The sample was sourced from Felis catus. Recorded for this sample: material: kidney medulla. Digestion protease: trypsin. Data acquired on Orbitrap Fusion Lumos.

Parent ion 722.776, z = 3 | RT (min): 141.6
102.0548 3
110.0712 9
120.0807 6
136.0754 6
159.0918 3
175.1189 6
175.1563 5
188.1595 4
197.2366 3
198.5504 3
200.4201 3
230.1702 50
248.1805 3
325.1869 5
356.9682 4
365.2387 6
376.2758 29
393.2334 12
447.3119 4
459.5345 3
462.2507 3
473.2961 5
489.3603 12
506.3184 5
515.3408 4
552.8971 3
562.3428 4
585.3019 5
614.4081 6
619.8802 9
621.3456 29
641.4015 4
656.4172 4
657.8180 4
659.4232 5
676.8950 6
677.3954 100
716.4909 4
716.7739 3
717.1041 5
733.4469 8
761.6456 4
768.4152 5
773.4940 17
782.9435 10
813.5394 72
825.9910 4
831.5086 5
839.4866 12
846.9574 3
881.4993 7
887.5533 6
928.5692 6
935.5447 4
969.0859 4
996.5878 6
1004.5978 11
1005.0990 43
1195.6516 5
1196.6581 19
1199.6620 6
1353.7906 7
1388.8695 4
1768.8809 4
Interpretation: [TMT6plex]-YLDFLK[TMT6plex]DPNLIK[TMT6plex] [high]
Formula: C95[13C]12H171N18[15N]3O25
Calculated mass: 2165.3069 Da
Explained intensity: 66%
Backbone bonds with an ion: 11 of 11
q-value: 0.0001
Taxon: Felis catus
Precursor neutral mass: 2165.306 Da
Residues the ladder does not order: none
Peak annotations: F immonium at 120.0807; Y immonium at 136.0754; tag ion at 230.1702; PNL internal at 325.1869; a1 at 365.2387; y1 at 376.2758; b1 at 393.2334; K[TMT6plex]D internal at 473.2961; y2 at 489.3603; b2 at 506.3184; b6++ at 619.8802; b3 at 621.3456; b7++ at 677.3954; y4 at 716.4909; parent-H2O+++ at 716.7739; parent-NH3+++ at 717.1041; DFLK[TMT6plex] internal at 733.4469; b4 at 768.4152; y9++ at 773.4940; b9++ at 782.9435; y5 at 813.5394; b10++ at 839.4866; b5 at 881.4993; y11++ at 887.5533; y6 at 928.5692; b7 at 1353.7906